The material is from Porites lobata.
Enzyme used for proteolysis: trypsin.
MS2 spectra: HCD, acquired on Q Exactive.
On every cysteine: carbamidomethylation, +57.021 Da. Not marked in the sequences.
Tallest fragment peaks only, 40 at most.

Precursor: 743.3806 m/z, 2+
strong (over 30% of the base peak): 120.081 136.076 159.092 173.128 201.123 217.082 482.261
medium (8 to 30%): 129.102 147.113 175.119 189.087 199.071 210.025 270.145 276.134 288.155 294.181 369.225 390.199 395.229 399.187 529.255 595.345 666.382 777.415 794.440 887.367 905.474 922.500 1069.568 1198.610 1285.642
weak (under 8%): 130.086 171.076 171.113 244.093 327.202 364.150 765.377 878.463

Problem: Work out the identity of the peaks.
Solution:
147.11 y1
294.18 y2
395.23 y3
482.26 y4
595.35 y5
666.38 y6
794.44 y7
922.50 y8
1069.57 y9
1198.61 y10
1285.64 y11
201.12 b2
288.16 b3
129.10 y1-H2O
130.09 y1-NH3
777.42 y7-NH3
905.47 y8-NH3
270.15 b3-H2O
399.19 b4-H2O
173.13 a2
171.08 internal ST-H2O
189.09 internal ST
199.07 internal SE-H2O
217.08 internal SE
276.13 internal FQ
364.15 internal SEF
120.08 F immonium

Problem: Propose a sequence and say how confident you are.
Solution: SLSEFQQALSTFK
Confidence: 0.99

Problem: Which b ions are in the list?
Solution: b2 and b3.

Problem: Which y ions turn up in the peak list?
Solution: y1, y2, y3, y4, y5, y6, y7, y8, y9, y10 and y11.